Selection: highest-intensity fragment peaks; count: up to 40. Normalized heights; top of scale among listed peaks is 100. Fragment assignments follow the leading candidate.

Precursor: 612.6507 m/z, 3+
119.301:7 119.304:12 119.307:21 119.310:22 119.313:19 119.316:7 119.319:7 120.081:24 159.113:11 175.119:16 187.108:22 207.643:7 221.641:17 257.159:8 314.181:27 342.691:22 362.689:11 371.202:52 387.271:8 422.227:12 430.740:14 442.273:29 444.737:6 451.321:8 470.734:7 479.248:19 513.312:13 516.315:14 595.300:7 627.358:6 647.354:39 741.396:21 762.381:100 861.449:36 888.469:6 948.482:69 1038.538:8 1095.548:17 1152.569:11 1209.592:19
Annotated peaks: [(175.119, "y1 +R"), (387.271, "y3 +VL"), (516.315, "y4 +E"), (647.354, "y5 +M"), (762.381, "y6 +D"), (861.449, "y7 +V"), (948.482, "y8 +S"), (1095.548, "y9 +F"), (1152.569, "y10 +G"), (1209.592, "y11 +G"), (442.273, "b1 +(+304.21)-H"), (221.641, "b1²⁺"), (513.312, "b2 +A"), (257.159, "b2²⁺"), (627.358, "b3 +N"), (314.181, "b3²⁺"), (342.691, "b4²⁺ +G"), (741.396, "b5 +G"), (371.202, "b5²⁺"), (888.469, "b6 +F"), (444.737, "b6²⁺"), (595.300, "b9²⁺ +SVD"), (422.227, "y7-H2O²⁺"), (362.689, "b5-NH3²⁺"), (479.248, "b7-H2O²⁺"), (159.113, "int. SV-CO"), (187.108, "int. SV"), (120.081, "imm F")]
Likeliest peptide: (+304.21)-HANGGFSVDMEVLR (0.99)
Precursor error: -1.0 ppm; Backbone bonds with an ion: 12 of 13; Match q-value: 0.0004; Protein: Synapsin-1 (Syn1, O88935); Precursor neutral mass: 1834.930 Da; Termini: one end was not made by the enzyme; Stretches of unproven order: V12-L13

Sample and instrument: Sample origin: Mus musculus. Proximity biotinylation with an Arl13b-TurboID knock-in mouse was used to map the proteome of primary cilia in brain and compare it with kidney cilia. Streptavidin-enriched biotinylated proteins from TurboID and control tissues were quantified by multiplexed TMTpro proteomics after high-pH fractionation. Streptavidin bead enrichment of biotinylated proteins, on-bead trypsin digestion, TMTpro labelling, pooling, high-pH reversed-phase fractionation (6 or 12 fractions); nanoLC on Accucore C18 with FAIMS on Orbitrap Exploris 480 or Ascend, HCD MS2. Sample conditions: extract: streptavidin-enriched biotinylated proteins. Enzymatic digestion was performed using trypsin. Fragmentation technique: HCD.